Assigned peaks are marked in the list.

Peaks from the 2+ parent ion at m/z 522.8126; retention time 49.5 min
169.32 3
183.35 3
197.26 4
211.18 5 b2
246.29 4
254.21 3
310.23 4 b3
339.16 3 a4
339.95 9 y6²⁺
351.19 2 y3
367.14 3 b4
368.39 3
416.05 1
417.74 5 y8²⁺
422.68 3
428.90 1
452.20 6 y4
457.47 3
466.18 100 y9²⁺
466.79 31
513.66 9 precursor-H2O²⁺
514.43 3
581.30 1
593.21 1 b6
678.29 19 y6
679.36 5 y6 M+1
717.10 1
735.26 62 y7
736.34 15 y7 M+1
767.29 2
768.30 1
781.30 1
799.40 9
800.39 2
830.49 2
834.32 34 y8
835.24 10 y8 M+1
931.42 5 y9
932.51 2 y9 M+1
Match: IPVGPETLGR(+6.02)
Est. probability: 99%
Theoretical neutral mass: 1043.6071 Da
Precursor error: +3.4 ppm
Intensity explained: 78%
Cleavages seen: 6 of 9
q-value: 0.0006
Protein match: ATP synthase F(1) complex catalytic subunit beta, mitochondrial (Atp5f1b, P56480)
Species: Mus musculus
Precursor neutral mass: 1043.611 Da
Residues whose order the peaks leave open: P5-E6, L8-R10

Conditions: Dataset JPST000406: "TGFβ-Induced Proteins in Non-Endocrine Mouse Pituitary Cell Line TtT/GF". Source organism: Mus musculus. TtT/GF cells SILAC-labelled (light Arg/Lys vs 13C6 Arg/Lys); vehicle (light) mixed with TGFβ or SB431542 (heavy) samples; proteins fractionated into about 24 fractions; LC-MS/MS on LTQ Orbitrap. Sample conditions: strain: TtT/GF; material: cultured cells; silac mix: vehicle (light) and SB431542 TGFβ receptor I inhibitor (heavy); fraction: fraction 11. The peptides result from digestion with trypsin. MS used: LTQ Orbitrap. Low-resolution MS/MS; allow 0.5 m/z on fragment masses.